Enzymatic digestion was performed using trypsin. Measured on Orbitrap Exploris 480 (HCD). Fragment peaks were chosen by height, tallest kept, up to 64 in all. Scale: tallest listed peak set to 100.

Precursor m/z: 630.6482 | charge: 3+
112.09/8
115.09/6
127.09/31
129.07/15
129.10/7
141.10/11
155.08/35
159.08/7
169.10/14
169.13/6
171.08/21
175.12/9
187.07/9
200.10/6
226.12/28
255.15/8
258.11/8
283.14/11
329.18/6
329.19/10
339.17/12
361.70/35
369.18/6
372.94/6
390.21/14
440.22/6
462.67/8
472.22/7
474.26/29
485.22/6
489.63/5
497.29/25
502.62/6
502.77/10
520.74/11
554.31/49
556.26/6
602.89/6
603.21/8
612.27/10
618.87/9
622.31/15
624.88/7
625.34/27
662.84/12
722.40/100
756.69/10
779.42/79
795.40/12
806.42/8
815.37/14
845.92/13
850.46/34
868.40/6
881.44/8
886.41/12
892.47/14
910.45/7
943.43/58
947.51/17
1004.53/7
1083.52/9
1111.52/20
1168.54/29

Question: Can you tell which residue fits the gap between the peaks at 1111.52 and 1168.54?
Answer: gap=57.02; residue=glycine (G); residue mass=57.02

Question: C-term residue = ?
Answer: Arginine, R.

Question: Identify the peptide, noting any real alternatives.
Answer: AGATGDRGEAGPAGPAGPAGPR 99%

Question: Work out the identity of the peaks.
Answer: 112.09 -> immonium R-NH3, 127.09 -> int GP-CO, 129.07 -> b2, 141.10 -> int PA-CO, 155.08 -> int GP, 159.08 -> int TG, 169.10 -> int PA, 175.12 -> y1, 187.07 -> int GE, 200.10 -> b3, 226.12 -> int AGP, 255.15 -> y2-NH3, 258.11 -> int GEA, 283.14 -> b4-H2O, 329.19 -> y3, 361.70 -> y8++, 390.21 -> y9++, 472.22 -> b11++, 474.26 -> y11++, 497.29 -> y5, 502.77 -> y12++, 520.74 -> b12++, 554.31 -> y6, 556.26 -> b13++, 622.31 -> y15-H2O++, 625.34 -> y7, 722.40 -> y8, 779.42 -> y9, 795.40 -> y18++, 815.37 -> b9, 845.92 -> y19++, 850.46 -> y10, 868.40 -> b10-H2O, 881.44 -> y20++, 886.41 -> b10, 943.43 -> b11, 947.51 -> y11, 1004.53 -> y12, 1083.52 -> a13, 1111.52 -> b13, 1168.54 -> b14

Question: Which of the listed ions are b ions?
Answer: b2, b3, b9, b10, b11, b12, b13 and b14.